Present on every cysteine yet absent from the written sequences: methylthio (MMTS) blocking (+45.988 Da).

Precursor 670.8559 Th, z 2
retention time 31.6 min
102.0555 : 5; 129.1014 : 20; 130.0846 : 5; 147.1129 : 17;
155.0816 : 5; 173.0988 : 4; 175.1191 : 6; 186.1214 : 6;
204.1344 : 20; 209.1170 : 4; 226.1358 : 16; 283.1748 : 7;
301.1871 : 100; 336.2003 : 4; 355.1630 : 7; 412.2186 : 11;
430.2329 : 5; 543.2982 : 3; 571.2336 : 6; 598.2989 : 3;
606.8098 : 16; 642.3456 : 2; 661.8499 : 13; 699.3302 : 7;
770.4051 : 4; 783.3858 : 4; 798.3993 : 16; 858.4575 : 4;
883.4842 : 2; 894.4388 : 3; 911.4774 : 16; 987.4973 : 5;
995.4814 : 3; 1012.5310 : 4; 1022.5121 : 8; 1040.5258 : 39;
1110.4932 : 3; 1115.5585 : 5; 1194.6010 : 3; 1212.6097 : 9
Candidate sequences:
1. KPQESEVLEPGK - confident
PTMs: none
Calculated mass: 1339.6983 Da
Precursor mass error: -0.8 ppm
Explained intensity: 87%
From protein: Antithrombin-III (SERPINC1, A0A8V0YCY1)
Residues: 47-58
Taxon: Gallus gallus
Identified fragments: E immonium 102.0555; y1-H2O 129.1014; y1-NH3 130.0846; y1 147.1129; int. PG 155.0816; y2 204.1344; y3-H2O 283.1748; y3 301.1871; b3-H2O 336.2003; int. PQE 355.1630; y4-H2O 412.2186; y4 430.2329; int. PQESE 571.2336; y11-NH3(2+) 598.2989; y11(2+) 606.8098; precursor-H2O(2+) 661.8499; b6 699.3302; a7 770.4051; b7 798.3993; y8 858.4575; a8 883.4842; b8 911.4774; y9 987.4973; a9 1012.5310; b9-H2O 1022.5121; b9 1040.5258; y10 1115.5585; b11 1194.6010; y11 1212.6097

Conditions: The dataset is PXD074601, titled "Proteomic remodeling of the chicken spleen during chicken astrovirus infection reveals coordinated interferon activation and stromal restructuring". The analysed material came from Gallus gallus. The protein sample was treated with trypsin for digestion. Instrument | Q Exactive.